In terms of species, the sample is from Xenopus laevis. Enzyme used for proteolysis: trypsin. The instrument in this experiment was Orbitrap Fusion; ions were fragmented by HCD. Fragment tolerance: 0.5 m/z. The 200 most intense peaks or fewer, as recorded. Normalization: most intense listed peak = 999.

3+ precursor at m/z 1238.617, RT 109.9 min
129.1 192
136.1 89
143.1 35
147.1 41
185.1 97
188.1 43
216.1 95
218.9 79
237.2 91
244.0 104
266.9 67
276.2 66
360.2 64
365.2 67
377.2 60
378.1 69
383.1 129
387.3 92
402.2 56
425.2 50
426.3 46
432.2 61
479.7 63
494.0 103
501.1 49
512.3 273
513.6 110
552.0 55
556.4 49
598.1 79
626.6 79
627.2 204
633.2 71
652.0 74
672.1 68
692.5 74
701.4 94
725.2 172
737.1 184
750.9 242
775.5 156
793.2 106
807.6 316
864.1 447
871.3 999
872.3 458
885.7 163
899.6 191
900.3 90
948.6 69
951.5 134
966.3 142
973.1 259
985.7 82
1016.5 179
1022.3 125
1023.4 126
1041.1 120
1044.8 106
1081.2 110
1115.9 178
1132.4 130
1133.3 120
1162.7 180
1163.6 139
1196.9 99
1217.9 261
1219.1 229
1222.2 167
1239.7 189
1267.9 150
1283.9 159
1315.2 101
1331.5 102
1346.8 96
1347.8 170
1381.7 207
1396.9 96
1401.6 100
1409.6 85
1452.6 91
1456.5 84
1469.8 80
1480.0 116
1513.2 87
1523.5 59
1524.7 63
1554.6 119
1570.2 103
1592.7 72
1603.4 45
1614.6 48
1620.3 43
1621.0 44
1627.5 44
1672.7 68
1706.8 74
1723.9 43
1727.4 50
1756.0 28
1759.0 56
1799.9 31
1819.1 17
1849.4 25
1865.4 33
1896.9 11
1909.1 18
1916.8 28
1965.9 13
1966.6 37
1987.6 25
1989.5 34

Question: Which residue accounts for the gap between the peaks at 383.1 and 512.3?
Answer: The observed gap, 129.2, agrees with the residue mass of glutamate (E), 129.0.

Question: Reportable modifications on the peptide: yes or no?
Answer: Yes. Reportable: trioxidation on C24.

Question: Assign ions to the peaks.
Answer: 147.1 (y(1)), 383.1 (y(3)), 512.3 (y(4)), 627.2 (y(5)), 871.3 (y(7)), 1022.3 (y(8)), 1554.6 (y(12)), 1916.8 (y(15)), 1513.2 (y(25)²⁺), 276.2 (b(2)), 1401.6 (b(12)), 750.9 (b(13)²⁺), 807.6 (b(14)²⁺), 864.1 (b(15)²⁺), 899.6 (b(16)²⁺), 973.1 (b(17)²⁺), 1016.5 (b(18)²⁺), 1346.8 (b(23)²⁺), 129.1 (y(1)-H2O), 365.2 (y(3)-H2O), 1132.4 (y(9)-H2O), 1592.7 (b(27)-H2O²⁺), 136.1 (imm Y), 872.3 (y(7) iso1)

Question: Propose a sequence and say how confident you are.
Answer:
1. FKDLGEEHFKGLVLIAFSQYLQQC(+47.98)PFDEHVK: 0.90